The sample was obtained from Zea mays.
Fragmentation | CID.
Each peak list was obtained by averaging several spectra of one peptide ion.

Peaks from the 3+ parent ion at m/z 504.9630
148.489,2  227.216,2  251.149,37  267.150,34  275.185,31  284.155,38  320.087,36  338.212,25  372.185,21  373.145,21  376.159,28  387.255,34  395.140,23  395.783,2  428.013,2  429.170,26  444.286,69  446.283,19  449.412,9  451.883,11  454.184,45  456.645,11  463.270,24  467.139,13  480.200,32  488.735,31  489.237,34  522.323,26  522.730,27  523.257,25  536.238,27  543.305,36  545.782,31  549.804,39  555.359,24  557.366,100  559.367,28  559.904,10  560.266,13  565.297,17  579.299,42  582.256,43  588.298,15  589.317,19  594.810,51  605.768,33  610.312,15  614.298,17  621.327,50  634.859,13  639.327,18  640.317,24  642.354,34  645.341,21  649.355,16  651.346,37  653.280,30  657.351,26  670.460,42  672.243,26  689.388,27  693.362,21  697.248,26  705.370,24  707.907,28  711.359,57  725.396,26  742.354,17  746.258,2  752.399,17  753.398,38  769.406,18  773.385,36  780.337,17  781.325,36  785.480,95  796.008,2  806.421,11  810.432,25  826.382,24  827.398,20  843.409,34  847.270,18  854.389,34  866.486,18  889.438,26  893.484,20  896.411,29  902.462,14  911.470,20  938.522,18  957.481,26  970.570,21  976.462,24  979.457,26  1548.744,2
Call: LSTIQNADLIAVVR
Match probability: 99%
Elemental formula: C66H117N19O21
Order taken from the database: L1-I4, A11-R14
Assignments: 284.16 b(3)-H2O; 429.17 QNAD internal; 444.29 y(4); 543.31 b(5); 549.80 y(10)++; 557.37 y(5); 639.33 b(6)-H2O; 640.32 b(6)-NH3; 657.35 b(6); 670.46 y(6); 711.36 b(7)-NH3; 785.48 y(7); 826.38 b(8)-NH3; 827.40 b(8)-NH3 iso1; 843.41 b(8); 970.57 y(9)